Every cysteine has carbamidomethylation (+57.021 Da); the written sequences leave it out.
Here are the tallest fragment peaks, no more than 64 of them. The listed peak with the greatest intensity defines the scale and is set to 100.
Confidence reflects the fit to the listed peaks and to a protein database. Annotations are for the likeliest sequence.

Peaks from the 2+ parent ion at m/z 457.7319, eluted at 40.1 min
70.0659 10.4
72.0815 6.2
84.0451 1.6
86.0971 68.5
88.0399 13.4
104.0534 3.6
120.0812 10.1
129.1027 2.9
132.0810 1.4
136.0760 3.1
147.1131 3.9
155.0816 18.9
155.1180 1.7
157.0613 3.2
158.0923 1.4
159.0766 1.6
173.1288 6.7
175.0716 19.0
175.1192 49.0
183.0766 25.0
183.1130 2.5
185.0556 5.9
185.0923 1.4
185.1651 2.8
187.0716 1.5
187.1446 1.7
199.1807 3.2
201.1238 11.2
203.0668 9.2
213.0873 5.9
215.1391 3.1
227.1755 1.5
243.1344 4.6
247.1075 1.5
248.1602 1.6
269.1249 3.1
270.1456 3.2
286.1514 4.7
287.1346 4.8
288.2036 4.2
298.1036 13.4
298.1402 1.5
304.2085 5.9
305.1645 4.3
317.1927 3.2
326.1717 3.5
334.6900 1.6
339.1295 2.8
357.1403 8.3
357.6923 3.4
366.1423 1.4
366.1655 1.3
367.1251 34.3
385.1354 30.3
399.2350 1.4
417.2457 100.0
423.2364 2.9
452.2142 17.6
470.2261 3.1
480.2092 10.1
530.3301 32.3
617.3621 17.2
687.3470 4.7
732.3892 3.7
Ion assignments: 175.12 y1+ | 417.25 y3+ | 530.33 y4+ | 617.36 y5+ | 732.39 y6+ | 183.08 b2+ | 298.10 b3+ | 385.14 b4+ | 158.09 y1-NH3+ | 286.15 y2-H2O+ | 287.13 y2-NH3+ | 399.24 y3-H2O+ | 357.69 y6-H2O++ | 367.13 b4-H2O+ | 480.21 b5-H2O+ | 84.05 a1+ | 155.08 a2+ | 357.14 a4+ | 159.08 internal-AD-CO | 173.13 internal-SL-CO | 175.07 internal-DS-CO | 183.11 internal-SL-H2O | 185.06 internal-DS-H2O | 187.07 internal-AD | 199.18 internal-LI-CO | 201.12 internal-SL | 203.07 internal-DS | 215.14 internal-IE-CO | 227.18 internal-LI | 243.13 internal-IE | 86.10 imm(L/I) | 88.04 imm(D)
Candidate sequences:
1. (-17.03)-QADSLIER, probability 99%
Monoisotopic mass: 913.4505 Da; Mass error: -1.4 ppm; Matched intensity: 80%; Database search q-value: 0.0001; Protein match: Bacterioferritin BfrB (bfrB, P73287); Location: 54-61; Protein's organism: Synechocystis sp.; Precursor neutral mass: 913.449 Da; Order not fixed by the main ion series: Q1-A2, I6-E7

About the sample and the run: The sample derives from Synechocystis sp. PCC 6803 substr. GT-I. Experimental condition: strain: PCC 6803 substrain GT-I; material: cells; medium: BG-11; setting: turbidostat photobioreactor, artificial day-night light regime, 7% CO2. The digestion used trypsin. How were the spectra acquired? On Q Exactive HF, using HCD.